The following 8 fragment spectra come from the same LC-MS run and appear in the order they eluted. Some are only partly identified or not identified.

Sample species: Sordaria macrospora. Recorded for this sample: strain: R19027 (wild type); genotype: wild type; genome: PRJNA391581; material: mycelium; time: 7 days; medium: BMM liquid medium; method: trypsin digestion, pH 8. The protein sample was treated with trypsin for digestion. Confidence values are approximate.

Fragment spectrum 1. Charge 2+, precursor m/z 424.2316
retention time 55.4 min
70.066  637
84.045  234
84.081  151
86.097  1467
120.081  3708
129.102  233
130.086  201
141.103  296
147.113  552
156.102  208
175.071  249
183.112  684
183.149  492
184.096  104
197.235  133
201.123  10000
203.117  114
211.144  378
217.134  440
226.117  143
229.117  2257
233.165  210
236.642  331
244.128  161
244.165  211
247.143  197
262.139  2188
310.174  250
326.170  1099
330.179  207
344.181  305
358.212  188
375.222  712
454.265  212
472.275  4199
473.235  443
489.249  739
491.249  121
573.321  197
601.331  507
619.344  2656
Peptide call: DLFPLDK
Estimated confidence: 0.85
Competing matches: none of these (prob. 0.15)
Assigned peaks: Imm-P 70.066, Imm-K-NH3 84.081, Imm-L/I 86.097, Imm-F 120.081, y1-H2O 129.102, y1-NH3 130.086, y1 147.113, internal PL-CO 183.149, a2 201.123, internal PL 211.144, b2 229.117, y4(2+) 236.642, y2-H2O 244.128, y2 262.139, y5(2+) 310.174, internal PLD 326.170, internal LFP 358.212, y3 375.222, y4-H2O 454.265, y4 472.275, b4 473.235, y5-H2O 601.331, y5 619.344

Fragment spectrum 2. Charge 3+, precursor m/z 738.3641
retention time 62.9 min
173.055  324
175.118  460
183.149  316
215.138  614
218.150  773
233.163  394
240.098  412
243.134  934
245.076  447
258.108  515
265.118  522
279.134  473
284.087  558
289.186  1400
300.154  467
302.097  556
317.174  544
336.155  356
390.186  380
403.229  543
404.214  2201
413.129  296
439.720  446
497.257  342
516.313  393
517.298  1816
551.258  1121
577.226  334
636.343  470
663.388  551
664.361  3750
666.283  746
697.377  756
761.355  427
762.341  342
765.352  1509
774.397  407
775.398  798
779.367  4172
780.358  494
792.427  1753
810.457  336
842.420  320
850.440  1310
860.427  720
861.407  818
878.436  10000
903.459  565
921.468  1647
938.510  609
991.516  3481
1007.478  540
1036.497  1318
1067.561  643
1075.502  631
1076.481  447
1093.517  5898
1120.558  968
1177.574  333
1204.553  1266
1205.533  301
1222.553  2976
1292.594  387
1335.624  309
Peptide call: no reliable match
Part of the spectrum fits: LGEHNIDVLEGNEQFINAAK [z=3] - y2 218.150, y3 289.186, b3 300.154, y4 403.229, y5 516.313, b5 551.258, b7 779.367, b8 878.436, b9 991.516, b10 1120.558

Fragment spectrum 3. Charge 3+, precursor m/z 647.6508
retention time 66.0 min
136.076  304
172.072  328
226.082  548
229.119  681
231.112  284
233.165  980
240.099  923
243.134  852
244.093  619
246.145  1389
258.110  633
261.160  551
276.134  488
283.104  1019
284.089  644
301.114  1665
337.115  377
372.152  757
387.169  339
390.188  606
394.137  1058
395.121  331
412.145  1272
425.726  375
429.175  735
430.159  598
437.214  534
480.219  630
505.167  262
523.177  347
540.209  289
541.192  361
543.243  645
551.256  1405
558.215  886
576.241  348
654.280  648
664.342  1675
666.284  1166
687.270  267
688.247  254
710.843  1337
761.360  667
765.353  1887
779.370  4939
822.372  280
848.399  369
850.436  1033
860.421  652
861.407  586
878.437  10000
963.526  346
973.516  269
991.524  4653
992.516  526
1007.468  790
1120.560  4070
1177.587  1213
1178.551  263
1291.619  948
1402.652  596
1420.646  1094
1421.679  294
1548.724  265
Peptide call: no confident match

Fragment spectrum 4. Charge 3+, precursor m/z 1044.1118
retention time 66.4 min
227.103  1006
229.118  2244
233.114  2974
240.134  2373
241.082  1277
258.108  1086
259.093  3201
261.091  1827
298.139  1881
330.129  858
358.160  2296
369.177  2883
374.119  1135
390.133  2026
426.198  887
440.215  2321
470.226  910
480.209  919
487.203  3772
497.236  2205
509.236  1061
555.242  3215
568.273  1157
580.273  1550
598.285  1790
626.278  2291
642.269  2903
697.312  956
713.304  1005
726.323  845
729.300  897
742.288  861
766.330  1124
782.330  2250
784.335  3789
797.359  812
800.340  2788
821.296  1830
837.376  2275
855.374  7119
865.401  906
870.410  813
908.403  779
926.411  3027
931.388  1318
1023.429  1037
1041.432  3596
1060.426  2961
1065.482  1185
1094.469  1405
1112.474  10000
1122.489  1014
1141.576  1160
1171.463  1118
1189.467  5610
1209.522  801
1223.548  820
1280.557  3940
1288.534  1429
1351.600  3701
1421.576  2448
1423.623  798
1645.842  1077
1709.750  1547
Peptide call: no peptide assigned

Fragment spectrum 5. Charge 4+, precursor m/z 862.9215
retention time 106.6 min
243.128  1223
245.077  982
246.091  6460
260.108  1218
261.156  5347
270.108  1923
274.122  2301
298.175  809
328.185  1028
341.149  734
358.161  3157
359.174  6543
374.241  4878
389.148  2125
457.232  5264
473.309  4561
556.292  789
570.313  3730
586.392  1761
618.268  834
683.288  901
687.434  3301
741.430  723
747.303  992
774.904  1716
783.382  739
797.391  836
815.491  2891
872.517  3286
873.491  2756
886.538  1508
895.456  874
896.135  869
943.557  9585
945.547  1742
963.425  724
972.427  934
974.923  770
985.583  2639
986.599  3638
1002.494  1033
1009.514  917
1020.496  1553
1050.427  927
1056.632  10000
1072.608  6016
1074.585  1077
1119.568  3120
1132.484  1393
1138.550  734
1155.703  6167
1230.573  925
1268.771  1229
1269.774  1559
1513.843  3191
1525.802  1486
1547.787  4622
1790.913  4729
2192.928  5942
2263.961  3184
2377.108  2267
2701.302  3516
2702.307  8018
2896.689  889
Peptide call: no reliable match

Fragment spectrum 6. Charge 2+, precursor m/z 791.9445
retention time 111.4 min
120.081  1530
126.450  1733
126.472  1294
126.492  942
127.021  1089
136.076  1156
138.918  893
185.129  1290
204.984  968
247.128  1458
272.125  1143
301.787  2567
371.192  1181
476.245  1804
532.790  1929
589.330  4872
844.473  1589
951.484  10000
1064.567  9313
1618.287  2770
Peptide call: no confident match

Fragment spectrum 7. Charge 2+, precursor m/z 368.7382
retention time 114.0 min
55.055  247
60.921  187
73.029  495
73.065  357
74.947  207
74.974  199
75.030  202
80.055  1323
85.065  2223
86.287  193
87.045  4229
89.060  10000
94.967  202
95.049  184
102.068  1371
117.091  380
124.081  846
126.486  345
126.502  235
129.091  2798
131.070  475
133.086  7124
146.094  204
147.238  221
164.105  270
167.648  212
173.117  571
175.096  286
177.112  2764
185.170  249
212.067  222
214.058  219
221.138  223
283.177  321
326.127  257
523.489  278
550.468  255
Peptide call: not identified

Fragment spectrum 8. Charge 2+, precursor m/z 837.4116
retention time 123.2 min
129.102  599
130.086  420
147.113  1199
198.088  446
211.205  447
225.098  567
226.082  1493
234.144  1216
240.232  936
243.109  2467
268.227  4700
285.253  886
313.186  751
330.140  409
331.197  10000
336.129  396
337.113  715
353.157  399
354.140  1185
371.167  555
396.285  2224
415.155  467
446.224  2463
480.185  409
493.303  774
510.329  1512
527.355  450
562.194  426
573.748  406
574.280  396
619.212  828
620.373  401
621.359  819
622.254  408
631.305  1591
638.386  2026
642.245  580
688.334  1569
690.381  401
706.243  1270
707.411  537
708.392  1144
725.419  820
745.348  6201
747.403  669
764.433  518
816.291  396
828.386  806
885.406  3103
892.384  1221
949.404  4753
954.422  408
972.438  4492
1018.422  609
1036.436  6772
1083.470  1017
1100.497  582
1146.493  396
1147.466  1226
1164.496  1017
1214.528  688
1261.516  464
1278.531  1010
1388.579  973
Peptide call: not identified